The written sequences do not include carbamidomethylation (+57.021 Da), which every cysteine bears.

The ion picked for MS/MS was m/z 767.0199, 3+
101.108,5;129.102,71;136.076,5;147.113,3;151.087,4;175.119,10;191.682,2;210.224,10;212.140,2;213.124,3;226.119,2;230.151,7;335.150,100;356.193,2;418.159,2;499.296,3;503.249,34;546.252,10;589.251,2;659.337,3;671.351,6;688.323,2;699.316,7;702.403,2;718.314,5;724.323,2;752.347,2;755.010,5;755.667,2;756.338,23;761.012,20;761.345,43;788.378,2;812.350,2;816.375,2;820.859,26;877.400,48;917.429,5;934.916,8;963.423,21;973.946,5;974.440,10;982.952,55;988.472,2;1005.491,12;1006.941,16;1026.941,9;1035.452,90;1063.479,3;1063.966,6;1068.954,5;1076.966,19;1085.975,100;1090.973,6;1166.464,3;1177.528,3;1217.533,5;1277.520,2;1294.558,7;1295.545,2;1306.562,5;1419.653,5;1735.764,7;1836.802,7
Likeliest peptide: KTGSGDIENYNDATQVRDCR
Estimated confidence: 99%
Monoisotopic mass: 2298.0295 Da
Bonds covered: 12 of 19
Precursor neutral mass: 2298.038 Da
Stretches of unproven order: Y10-D12, A13-D18
Peak assignments:
101.108,5 [a1];129.102,71 [n/a];136.076,5 [immonium Y];147.113,3 [n/a];151.087,4 [n/a];175.119,10 [y1];191.682,2 [n/a];210.224,10 [n/a];212.140,2 [b2-H2O];213.124,3 [b2-NH3];226.119,2 [n/a];230.151,7 [b2];335.150,100 [y2];356.193,2 [b4-H2O];418.159,2 [n/a];499.296,3 [n/a];503.249,34 [y8++];546.252,10 [b6];589.251,2 [y4-NH3];659.337,3 [b7];671.351,6 [n/a];688.323,2 [y5-NH3];699.316,7 [y11++];702.403,2 [n/a];718.314,5 [n/a];724.323,2 [y19+++];752.347,2 [n/a];755.010,5 [n/a];755.667,2 [n/a];756.338,23 [y12++];761.012,20 [precursor-H2O+++];761.345,43 [precursor-NH3+++];788.378,2 [b8];812.350,2 [y13-NH3++];816.375,2 [y6-NH3];820.859,26 [y13++];877.400,48 [y14++];917.429,5 [y7-NH3];934.916,8 [y15++];963.423,21 [y16++];973.946,5 [b18-H2O++];974.440,10 [b18-NH3++];982.952,55 [b18++];988.472,2 [y8-NH3];1005.491,12 [y8];1006.941,16 [y17++];1026.941,9 [y18-NH3++];1035.452,90 [y18++];1063.479,3 [n/a];1063.966,6 [n/a];1068.954,5 [n/a];1076.966,19 [y19-H2O++];1085.975,100 [y19++];1090.973,6 [n/a];1166.464,3 [n/a];1177.528,3 [n/a];1217.533,5 [y10-NH3];1277.520,2 [b12-NH3];1294.558,7 [b12];1295.545,2 [n/a];1306.562,5 [n/a];1419.653,5 [n/a];1735.764,7 [n/a];1836.802,7 [n/a]

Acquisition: The sample was prepared from Homo sapiens. Recorded for this sample: material: stimulated saliva; extract: LysC and trypsin digest; method: nano-LC C18 reversed phase, Q Exactive HF, top12 DDA HCD. Ions fragmented via HCD.